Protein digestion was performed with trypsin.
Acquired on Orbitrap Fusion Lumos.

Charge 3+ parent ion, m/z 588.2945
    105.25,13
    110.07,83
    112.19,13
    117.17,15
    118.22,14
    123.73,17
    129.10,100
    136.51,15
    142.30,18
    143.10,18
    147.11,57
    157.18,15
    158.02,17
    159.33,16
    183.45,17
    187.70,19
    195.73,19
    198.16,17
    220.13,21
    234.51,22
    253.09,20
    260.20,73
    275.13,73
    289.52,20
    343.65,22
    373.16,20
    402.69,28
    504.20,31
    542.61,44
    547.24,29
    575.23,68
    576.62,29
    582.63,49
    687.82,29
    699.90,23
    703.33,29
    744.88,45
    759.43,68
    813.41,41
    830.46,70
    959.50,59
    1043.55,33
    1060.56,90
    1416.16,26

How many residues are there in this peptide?
Number of residues: 15.

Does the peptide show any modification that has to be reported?
No modifications to list.

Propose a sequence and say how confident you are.
HHDNAKTEALQEELK
ID confidence: 0.99
Could also be: -

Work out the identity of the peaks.
110.07 is immonium H; 129.10 is y1-H2O; 147.11 is y1; 253.09 is int(HD); 260.20 is y2; 275.13 is b2; 343.65 is b6-NH3^2; 402.69 is b7^2; 504.20 is b4; 542.61 is y14^3; 547.24 is a5; 575.23 is b5; 582.63 is precursor-NH3^3; 687.82 is b12^2; 703.33 is b6; 744.88 is y13^2; 759.43 is y6; 813.41 is y14^2; 830.46 is y7; 959.50 is y8; 1060.56 is y9